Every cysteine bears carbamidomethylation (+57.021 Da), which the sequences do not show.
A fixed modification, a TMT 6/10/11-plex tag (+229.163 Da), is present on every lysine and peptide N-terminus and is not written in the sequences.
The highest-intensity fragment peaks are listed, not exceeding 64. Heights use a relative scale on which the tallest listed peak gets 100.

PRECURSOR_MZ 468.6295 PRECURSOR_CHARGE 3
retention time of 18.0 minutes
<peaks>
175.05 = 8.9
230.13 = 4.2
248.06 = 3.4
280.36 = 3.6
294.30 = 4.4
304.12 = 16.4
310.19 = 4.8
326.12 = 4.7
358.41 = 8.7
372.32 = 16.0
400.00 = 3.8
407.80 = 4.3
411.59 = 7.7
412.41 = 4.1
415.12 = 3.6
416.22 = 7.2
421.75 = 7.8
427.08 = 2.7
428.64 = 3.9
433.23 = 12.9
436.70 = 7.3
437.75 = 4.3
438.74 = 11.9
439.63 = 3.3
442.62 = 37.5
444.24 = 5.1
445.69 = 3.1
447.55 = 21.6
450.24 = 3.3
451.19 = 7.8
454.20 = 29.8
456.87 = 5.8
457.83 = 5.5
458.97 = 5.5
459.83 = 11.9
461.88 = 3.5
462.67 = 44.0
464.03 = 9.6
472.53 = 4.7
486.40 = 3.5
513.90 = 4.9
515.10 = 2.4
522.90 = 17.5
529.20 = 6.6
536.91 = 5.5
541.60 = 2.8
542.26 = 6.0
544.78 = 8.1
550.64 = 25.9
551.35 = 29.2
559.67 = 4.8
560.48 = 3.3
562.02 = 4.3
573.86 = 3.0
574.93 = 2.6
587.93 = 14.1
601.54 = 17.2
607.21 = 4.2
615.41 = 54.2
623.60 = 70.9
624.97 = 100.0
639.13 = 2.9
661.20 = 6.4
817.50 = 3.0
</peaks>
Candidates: {"KGVVTTGQR": "very high, 98%"}
Molecular formula: C55[13C]8H112N16[15N]2O17
Precursor error: +0.3 ppm
Matched intensity: 23%
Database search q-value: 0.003
Protein match: Prostaglandin F2 receptor negative regulator (Ptgfrn, Q9WV91)
Location: 752-760
Organism: Mus musculus
Assigned peaks: 175.05 (y1); 372.32 (b3²⁺ or y7-NH3²⁺); 462.67 (parent-H2O³⁺); 522.90 (b6²⁺); 551.35 (b7²⁺); 615.41 (b8²⁺); 817.50 (y8)

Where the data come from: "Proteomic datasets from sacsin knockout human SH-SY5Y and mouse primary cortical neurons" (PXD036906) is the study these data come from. Sample source (organism): Mus musculus. The study asks how loss of sacsin, the protein mutated in the inherited cerebellar ataxia ARSACS, causes cellular deficits. Sacsin knockout and wild type human SH-SY5Y cells and mouse primary cortical neurons were profiled by proteome, phosphoproteome, kinome and surfaceome analyses. The single run here is a TMT-multiplexed primary neuron proteome search result that combines both genotypes. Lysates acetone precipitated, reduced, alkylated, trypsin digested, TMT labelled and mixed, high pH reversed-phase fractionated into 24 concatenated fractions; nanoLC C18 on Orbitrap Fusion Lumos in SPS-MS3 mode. Proteolysis was carried out with trypsin. The spectra were recorded with CID fragmentation. Fragments were measured at unit resolution, so match them within 0.5 m/z.